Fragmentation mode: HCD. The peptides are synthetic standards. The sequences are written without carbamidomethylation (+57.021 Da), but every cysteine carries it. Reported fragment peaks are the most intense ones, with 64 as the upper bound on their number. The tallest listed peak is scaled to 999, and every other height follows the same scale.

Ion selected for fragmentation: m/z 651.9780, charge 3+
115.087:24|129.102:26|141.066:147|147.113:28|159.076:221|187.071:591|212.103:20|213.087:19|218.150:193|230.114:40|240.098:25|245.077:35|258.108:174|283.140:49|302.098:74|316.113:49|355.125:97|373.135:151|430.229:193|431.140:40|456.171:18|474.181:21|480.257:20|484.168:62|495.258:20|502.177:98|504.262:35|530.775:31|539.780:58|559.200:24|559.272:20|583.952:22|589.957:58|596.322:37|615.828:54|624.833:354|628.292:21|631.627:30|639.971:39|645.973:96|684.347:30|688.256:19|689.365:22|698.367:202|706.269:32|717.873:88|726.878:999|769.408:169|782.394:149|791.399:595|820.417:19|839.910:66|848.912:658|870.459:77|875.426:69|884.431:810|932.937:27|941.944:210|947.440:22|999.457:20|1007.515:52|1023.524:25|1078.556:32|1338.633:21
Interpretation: ADADEGFGLAHTPLEPDAK, confident, 99%
Calculated monoisotopic mass: 1952.9116 Da
Intensity explained: 93%
Identified fragments:
mz,ion
147.11,y1 +K
218.15,y2 +A
430.23,y4 +PD
559.27,y5 +E
769.41,y7 +PL
870.46,y8 +T
1007.52,y9 +H
504.26,y9++
1078.56,y10 +A
539.78,y10++
596.32,y11++ +L
624.83,y12++ +G
698.37,y13++ +F
726.88,y14++ +G
791.40,y15++ +E
848.91,y16++ +D
884.43,y17++ +A
589.96,y17+++
941.94,y18++ +D
187.07,b2 +AD
258.11,b3 +A
373.14,b4 +D
502.18,b5 +E
559.20,b6 +G
706.27,b7 +F
129.10,y1-H2O
495.26,y9-H2O++
530.78,y10-H2O++
615.83,y12-H2O++
689.37,y13-H2O++
717.87,y14-H2O++
782.39,y15-H2O++
839.91,y16-H2O++
875.43,y17-H2O++
932.94,y18-H2O++
240.10,b3-H2O
355.13,b4-H2O
484.17,b5-H2O
688.26,b7-H2O
159.08,a2
230.11,a3
474.18,a5
645.97,p-H2O+++
213.09,int PD
245.08,int DE
302.10,int DAD
316.11,int ADE
431.14,int DADE